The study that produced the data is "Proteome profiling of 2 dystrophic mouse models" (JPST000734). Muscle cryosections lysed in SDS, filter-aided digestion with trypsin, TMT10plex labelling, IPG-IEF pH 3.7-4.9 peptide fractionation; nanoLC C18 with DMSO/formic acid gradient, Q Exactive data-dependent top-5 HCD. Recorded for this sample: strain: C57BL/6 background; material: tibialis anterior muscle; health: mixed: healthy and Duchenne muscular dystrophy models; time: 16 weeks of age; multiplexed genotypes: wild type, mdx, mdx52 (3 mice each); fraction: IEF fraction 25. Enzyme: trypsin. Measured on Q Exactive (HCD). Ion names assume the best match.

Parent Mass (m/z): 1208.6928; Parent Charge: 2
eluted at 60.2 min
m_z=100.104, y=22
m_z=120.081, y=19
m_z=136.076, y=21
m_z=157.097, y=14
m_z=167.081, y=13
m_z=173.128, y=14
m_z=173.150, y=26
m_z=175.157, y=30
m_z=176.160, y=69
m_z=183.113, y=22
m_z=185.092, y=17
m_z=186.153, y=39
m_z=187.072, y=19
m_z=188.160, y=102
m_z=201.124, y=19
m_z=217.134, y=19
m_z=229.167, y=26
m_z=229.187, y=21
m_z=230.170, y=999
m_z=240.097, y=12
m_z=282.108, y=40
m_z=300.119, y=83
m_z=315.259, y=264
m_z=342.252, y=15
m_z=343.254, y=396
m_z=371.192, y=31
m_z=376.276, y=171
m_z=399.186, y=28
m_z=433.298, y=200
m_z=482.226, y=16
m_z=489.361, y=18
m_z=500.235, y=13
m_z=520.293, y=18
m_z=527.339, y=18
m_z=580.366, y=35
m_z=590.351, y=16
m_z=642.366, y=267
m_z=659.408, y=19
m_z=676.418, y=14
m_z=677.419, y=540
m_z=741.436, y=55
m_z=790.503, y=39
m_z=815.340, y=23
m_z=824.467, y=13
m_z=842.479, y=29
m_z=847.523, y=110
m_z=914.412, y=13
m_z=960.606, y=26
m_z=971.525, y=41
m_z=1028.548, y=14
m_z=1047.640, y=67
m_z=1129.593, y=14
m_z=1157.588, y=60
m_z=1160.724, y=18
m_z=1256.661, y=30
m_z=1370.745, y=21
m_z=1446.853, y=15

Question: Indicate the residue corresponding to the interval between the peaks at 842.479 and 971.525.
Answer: The residue mass of glutamate (E) is 129.043, which matches the gap of 129.046.

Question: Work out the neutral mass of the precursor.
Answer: 2415.371 Da, which is the difference m/z − 1.00728 multiplied by 2.

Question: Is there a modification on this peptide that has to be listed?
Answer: Yes, record a TMT 6/10/11-plex tag on the N-terminus and a TMT 6/10/11-plex tag on K19.

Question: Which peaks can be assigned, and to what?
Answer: 376.276 y1+, 433.298 y2+, 580.366 y3+, 677.419 y4+, 790.503 y5+, 847.523 y6+, 960.606 y7+, 1047.640 y8+, 1160.724 y9+, 343.254 b1+, 527.339 b3+, 642.366 b4+, 741.436 b5+, 842.479 b6+, 971.525 b7+, 1028.548 b8+, 1157.588 b9+, 1256.661 b10+, 659.408 y4-H2O+, 824.467 b6-H2O+, 315.259 a1+, 1129.593 a9+, 157.097 PS-CO internal, 167.081 PS-H2O internal, 173.128 VT-CO internal, 183.113 VT-H2O internal, 185.092 PS internal, 187.072 EG internal, 201.124 VT internal, 282.108 PSD-H2O internal, 300.119 PSD internal, 399.186 PSDV internal, 500.235 PSDVT internal, 120.081 immonium F, 230.170 cleaved tag

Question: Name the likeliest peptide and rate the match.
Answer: (+229.16)-LPSDVTEGEVISLGLPFGK(+229.16)
P(correct): 99%
Other candidates: none in contention

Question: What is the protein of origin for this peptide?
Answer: Polypyrimidine tract-binding protein 1 (Ptbp1, P17225), residues 65 to 83.